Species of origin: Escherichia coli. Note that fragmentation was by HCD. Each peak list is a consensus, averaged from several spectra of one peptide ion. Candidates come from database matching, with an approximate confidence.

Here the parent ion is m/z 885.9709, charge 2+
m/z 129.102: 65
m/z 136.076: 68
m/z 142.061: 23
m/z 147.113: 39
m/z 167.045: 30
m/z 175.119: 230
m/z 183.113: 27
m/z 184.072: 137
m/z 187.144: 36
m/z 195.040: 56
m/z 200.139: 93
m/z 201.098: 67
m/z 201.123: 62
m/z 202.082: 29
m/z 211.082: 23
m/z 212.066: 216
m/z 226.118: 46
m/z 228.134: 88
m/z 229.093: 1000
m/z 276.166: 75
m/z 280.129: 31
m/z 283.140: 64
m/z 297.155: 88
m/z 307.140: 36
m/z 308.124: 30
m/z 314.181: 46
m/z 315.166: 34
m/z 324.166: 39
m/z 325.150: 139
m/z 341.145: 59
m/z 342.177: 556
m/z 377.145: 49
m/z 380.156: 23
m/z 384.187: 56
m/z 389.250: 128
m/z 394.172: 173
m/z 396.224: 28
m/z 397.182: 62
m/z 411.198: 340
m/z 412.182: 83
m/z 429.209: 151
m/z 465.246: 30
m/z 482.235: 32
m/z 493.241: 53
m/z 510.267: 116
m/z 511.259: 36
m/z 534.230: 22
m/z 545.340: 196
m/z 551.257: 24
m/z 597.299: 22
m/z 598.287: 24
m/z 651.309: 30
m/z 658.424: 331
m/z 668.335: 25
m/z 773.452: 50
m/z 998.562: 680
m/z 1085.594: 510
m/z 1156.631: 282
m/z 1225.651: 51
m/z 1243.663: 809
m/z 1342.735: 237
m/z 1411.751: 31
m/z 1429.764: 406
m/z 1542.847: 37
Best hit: NNLSVSASPQDIGVLTR (99%)
Mods: none; Elemental formula: C74H127N23O27; Bonds covered: 13 of 16; Source protein: Adenylate cyclase (cyaA, P00936); Position in protein: 404-420
What each peak is:
- 175.119: y1+ +R
- 276.166: y2+ +T
- 389.250: y3+ +L
- 545.340: y5+ +GV
- 658.424: y6+ +I
- 773.452: y7+ +D
- 998.562: y9+ +PQ
- 1085.594: y10+ +S
- 1156.631: y11+ +A
- 1243.663: y12+ +S
- 1342.735: y13+ +V
- 1429.764: y14+ +S
- 1542.847: y15+ +L
- 229.093: b2+ +NN
- 342.177: b3+ +L
- 429.209: b4+ +S
- 1225.651: y12-H2O+
- 1411.751: y14-H2O+
- 211.082: b2-H2O+
- 212.066: b2-NH3+
- 324.166: b3-H2O+
- 325.150: b3-NH3+
- 411.198: b4-H2O+
- 412.182: b4-NH3+
- 510.267: b5-H2O+
- 597.299: b6-H2O+
- 598.287: b6-NH3+
- 668.335: b7-H2O+
- 201.098: a2+
- 314.181: a3+
- 183.113: internal-LS-H2O
- 200.139: internal-NL-CO
- 201.123: internal-LS
- 226.118: internal-PQ
- 228.134: internal-NL
- 297.155: internal-NLS-H2O
- 315.166: internal-NLS
- 341.145: internal-PQD
- 384.187: internal-ASPQ
- 511.259: internal-PQDIG